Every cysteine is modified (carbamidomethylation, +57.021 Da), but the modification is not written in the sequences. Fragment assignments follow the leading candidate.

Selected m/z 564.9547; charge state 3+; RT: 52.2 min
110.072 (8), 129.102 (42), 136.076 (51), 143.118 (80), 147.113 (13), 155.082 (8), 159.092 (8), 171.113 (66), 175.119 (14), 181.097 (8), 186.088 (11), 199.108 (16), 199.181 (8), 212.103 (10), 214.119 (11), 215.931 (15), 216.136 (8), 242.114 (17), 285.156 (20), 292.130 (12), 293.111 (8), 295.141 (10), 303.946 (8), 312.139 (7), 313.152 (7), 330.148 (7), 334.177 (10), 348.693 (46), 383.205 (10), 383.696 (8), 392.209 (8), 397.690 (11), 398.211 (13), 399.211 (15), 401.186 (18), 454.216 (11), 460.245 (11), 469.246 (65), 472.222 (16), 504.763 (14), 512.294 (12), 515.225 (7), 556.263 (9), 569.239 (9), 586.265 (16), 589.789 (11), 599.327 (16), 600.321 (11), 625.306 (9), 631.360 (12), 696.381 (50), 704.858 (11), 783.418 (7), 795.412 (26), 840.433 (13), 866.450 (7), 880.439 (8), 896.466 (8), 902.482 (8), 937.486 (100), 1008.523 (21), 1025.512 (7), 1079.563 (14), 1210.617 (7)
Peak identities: y1 = 175.119, y3 = 399.211, y4 = 512.294, y5 = 599.327, y6 = 696.381, y6 2+ = 348.693, y7 = 783.418, y7 2+ = 392.209, y8 = 840.433, y9 = 937.486, y9 2+ = 469.246, y10 = 1008.523, y10 2+ = 504.763, y11 = 1079.563, y14 2+ = 704.858, b2 = 171.113, b3 = 285.156, y7-H2O 2+ = 383.205, y7-NH3 2+ = 383.696, y9-H2O 2+ = 460.245, a2 = 143.118, internal-PG = 155.082, internal-PT-H2O = 181.097, internal-PT = 199.108, internal-NP = 212.103, internal-VN = 214.119, internal-PGS = 242.114, internal-NPT-H2O = 295.141, internal-PTM-H2O = 312.139, internal-NPT = 313.152, internal-PTM = 330.148, internal-PTMA = 401.186, internal-PTMAA = 472.222, immonium H = 110.072
Best hit: AVNPTMAAPGSPSLSHR - high
Modified residues: none
Molecular formula: C71H117N23O23S
Precursor mass error: +0.6 ppm
Protein match: Tensin-1 (Tns1, E9Q0S6)
Taxon: Mus musculus
Order not shown by the fragments: A1-V2, P4-M6, S15-H16

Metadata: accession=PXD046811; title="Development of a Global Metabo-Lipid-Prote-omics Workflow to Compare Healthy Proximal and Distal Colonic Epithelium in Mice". This sample is of Mus musculus origin. Conditions of this sample: genotype: wild type; health: healthy. The peptides come from proteins digested with trypsin. These are HCD spectra acquired on Q Exactive HF-X.